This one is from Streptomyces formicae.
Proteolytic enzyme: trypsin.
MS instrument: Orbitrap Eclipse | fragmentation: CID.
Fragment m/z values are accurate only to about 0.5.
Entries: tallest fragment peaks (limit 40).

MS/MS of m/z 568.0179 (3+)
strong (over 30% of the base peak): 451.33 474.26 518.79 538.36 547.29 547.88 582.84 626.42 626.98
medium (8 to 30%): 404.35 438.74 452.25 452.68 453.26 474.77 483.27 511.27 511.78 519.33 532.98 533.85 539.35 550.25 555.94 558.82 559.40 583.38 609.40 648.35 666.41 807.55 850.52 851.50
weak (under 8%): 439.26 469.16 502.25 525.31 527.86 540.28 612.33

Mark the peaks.
451.33: y1 +K[TMTpro], 538.36: y2 +S, 609.40: y3 +A, 666.41: y4 +G, 807.55: b4, 483.27: b6^2+ +SA, 518.79: b7^2+ +A, 547.29: b8^2+ +G, 582.84: b9^2+ +A, 626.42: b10^2+ +S, 648.35: y4-H2O, 474.26: b6-H2O^2+, 452.25: y1 isotope, 539.35: y2 isotope

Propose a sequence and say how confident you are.
[TMTpro]-YLLISAAGASK[TMTpro]
Confidence: very high

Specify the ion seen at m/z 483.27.
The signal at m/z 483.27 is annotated b6^2+: the first 6 residues (YLLISA), charge 2+.